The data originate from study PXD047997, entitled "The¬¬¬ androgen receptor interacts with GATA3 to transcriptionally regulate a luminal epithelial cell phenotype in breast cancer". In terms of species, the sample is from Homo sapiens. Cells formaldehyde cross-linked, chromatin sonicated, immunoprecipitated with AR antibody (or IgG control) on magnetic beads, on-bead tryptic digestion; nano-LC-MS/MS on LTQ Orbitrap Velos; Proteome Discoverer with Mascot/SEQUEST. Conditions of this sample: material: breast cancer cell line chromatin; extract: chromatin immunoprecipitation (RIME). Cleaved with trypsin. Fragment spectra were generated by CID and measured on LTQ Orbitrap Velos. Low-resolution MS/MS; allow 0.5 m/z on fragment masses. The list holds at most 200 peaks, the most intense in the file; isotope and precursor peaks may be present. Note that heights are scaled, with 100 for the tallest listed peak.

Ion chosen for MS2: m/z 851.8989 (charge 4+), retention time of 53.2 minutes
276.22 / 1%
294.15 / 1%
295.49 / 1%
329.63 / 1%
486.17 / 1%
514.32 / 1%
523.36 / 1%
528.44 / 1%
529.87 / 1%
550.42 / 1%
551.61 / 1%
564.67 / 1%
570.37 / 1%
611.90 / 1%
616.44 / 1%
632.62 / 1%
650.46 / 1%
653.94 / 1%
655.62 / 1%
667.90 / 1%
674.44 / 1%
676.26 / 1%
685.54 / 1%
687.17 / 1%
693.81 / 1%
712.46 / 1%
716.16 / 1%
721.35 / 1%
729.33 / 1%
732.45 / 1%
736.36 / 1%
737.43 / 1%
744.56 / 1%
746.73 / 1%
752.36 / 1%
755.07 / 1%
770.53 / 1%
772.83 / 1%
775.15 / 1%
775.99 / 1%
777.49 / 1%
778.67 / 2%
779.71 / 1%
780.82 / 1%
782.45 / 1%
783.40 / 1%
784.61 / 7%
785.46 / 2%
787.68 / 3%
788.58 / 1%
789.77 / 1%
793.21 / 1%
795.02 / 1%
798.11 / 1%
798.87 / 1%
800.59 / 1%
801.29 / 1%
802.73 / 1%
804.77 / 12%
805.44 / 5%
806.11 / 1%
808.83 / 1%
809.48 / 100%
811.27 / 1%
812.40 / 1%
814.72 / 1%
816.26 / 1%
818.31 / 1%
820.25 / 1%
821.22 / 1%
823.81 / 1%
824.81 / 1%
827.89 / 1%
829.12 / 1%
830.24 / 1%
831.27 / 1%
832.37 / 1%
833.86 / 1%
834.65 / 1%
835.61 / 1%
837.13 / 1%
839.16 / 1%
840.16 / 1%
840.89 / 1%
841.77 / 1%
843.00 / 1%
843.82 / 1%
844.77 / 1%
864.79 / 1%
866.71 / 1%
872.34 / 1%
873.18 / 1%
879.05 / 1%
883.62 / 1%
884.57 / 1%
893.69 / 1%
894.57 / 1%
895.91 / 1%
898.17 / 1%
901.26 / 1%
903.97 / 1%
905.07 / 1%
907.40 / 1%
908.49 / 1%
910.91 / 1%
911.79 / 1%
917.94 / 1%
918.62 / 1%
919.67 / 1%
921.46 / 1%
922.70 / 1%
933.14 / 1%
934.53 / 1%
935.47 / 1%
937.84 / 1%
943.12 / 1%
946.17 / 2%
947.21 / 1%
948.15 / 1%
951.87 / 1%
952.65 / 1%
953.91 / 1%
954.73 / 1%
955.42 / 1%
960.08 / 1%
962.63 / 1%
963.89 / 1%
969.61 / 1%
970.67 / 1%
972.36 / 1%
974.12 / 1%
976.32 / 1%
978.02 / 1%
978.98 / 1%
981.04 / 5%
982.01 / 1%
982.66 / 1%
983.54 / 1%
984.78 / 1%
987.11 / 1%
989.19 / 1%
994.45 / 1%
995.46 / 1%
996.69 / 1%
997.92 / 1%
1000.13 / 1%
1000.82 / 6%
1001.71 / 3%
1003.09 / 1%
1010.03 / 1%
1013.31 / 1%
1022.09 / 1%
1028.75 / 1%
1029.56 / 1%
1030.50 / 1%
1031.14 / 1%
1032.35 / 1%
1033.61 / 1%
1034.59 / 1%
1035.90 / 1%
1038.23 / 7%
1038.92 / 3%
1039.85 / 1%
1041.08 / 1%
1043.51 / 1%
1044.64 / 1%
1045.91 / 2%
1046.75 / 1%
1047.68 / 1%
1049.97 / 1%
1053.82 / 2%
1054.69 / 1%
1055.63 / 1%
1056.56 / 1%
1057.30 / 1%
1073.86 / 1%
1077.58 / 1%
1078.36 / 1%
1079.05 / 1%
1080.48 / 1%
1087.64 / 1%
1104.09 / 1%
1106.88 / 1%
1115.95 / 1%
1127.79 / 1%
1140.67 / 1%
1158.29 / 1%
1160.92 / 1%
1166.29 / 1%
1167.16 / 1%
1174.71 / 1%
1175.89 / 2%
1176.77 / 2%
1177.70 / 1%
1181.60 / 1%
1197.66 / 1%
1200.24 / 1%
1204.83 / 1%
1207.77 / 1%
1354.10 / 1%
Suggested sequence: GDPHYSFNHPFSINNLMSSSEQQHKLDFK
Probability correct: 90%
Molecular formula: C151H218N42O47S
Theoretical neutral mass: 3403.5680 Da
Mass error: -0.4 ppm
Protein: Hepatocyte nuclear factor 3-alpha (FOXA1, P55317)
Location: 390-418
Taxon: Homo sapiens
Measured neutral mass: 3403.566 Da
Stretches of unproven order: G1-Y5, S6-F7, N8-H9, P10-Q23, H24-K29
Interpreted peaks:
787.68 y6+
788.58 y6+ isotope
804.77 b7+
946.17 y24+++
1175.89 y20++